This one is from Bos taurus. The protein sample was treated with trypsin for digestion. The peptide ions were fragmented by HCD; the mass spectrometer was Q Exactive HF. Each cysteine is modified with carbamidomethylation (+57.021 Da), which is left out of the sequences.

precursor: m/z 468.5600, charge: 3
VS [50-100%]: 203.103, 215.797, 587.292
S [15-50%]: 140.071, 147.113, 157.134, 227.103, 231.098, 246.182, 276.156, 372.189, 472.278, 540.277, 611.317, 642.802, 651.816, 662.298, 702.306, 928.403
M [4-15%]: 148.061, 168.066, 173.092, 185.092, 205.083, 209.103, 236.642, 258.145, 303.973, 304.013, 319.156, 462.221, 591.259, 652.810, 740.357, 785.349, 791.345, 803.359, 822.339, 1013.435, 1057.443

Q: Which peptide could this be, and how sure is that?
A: TEAREESEPEVK
How sure: high, 99%
Alternatives: -

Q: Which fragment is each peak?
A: 587.292: y10^2, 203.103: a2, 651.816: y11^2, 246.182: y2, 472.278: y4, 147.113: y1, 231.098: b2, 227.103: EP internal, 642.802: y11-H2O^2, 236.642: y4^2, 803.359: b7, 785.349: b7-H2O

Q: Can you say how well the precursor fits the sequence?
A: +0.4 ppm, based on a calculated m/z of 468.5598.

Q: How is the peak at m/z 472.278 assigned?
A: m/z 472.278 is y4: the last 4 residues (PEVK), charge 1+.

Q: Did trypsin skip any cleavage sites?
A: Yes, 1; the enzyme did not cut after R4.

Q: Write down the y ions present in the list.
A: y1, y2, y4, y10 and y11.